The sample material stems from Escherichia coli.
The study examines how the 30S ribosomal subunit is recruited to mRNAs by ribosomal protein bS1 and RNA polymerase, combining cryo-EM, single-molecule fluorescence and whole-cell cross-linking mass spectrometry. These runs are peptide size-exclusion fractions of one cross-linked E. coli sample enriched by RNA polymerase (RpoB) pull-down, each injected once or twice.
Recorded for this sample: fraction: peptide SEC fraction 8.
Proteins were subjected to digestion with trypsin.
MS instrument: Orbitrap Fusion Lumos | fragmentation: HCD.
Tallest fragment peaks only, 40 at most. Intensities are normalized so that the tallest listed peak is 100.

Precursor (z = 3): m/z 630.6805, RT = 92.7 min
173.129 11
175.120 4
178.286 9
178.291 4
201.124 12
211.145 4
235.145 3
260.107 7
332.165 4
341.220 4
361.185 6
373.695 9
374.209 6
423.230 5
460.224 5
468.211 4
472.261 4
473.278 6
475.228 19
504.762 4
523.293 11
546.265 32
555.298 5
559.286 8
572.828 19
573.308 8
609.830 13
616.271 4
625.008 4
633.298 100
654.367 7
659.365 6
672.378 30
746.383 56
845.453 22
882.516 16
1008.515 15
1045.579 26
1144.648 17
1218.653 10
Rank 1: SLMQLVPIYVLSANGER (99%)
Formula: C84H140N22O25S | Monoisotopic mass: 1889.0081 Da | Explained intensity: 89% | Protein's organism: Escherichia coli
Marked peaks: 173.13 a2, 175.12 y1, 201.12 b2, 211.15 PI internal, 260.11 MQ internal, 332.17 b3, 341.22 QLV internal, 361.19 y3, 373.70 y7²⁺, 374.21 PIY internal, 423.23 y8²⁺, 460.22 b4, 472.26 MQLV internal, 473.28 VPIY internal, 475.23 y4, 504.76 y9²⁺, 546.27 y5, 555.30 b5-H2O, 573.31 b5, 609.83 y11²⁺, 616.27 y6-NH3, 625.01 precursor-NH3³⁺, 633.30 y6, 654.37 b6-H2O, 659.37 y12²⁺, 672.38 b6, 746.38 y7, 845.45 y8, 882.52 b8, 1008.52 y9, 1045.58 b9, 1144.65 b10, 1218.65 y11